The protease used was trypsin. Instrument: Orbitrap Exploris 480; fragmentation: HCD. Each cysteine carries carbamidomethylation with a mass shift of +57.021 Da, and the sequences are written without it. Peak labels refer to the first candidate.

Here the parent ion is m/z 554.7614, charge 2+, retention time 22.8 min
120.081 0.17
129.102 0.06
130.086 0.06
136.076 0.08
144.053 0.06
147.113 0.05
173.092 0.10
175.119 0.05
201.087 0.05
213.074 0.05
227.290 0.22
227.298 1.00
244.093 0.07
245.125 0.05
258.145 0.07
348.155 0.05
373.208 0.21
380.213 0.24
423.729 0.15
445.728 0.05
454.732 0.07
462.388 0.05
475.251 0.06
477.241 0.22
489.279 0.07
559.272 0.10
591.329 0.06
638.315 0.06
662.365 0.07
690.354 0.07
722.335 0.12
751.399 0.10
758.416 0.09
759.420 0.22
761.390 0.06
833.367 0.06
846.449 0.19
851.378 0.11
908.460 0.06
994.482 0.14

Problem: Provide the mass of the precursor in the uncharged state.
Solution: The value is 1107.508 Da, the product of (m/z − 1.00728) and 2.

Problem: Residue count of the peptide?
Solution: It contains 10 residues.

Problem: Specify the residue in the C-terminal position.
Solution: K, lysine.

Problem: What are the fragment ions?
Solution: 129.102 y1-H2O, 130.086 y1-NH3, 136.076 imm Y, 147.113 y1, 258.145 b3, 373.208 y3, 559.272 y5, 722.335 y6, 833.367 b8, 851.378 y7

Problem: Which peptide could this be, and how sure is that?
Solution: SGLEYADPEK, probability 99%

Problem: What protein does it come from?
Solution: Caveolin-2 (CAV2, P51636), residues 23 to 32.

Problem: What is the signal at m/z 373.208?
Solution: What appears at m/z 373.208 is y3, namely the last 3 residues (PEK), charge 1+.

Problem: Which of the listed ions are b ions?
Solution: b3 and b8.